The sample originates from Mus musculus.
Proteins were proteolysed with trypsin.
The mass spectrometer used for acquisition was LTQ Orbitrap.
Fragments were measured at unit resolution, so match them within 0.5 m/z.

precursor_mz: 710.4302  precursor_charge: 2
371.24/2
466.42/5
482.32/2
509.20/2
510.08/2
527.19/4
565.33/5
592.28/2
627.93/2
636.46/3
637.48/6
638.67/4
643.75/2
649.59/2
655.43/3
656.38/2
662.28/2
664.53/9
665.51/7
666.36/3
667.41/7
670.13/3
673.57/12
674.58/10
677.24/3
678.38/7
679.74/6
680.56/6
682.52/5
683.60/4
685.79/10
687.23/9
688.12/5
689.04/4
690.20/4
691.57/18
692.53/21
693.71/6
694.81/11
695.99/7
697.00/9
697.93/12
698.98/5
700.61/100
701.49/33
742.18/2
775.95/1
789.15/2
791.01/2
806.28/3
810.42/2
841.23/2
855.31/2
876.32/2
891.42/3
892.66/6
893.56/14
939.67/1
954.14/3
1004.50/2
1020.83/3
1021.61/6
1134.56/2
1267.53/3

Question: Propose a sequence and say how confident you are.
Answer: IGDLQSQIVSLLK(+6.02) (confident)

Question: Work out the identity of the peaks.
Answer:
y8: 893.56
y6: 678.38
y9: 1021.61
y5: 565.33
y4: 466.42
b5: 527.19
b12: 1267.53
b8: 855.31
y10: 1134.56
b7: 742.18
b5-H2O: 509.20

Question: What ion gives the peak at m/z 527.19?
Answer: The ion observed at m/z 527.19 is b5. It represents the first 5 residues (IGDLQ), charge 1+.

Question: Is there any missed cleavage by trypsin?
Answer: None.

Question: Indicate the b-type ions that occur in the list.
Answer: b5, b7, b8 and b12.

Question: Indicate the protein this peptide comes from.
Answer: Collagen alpha-3(VI) chain (Col6a3, E9PWQ3), residues 1001 to 1013.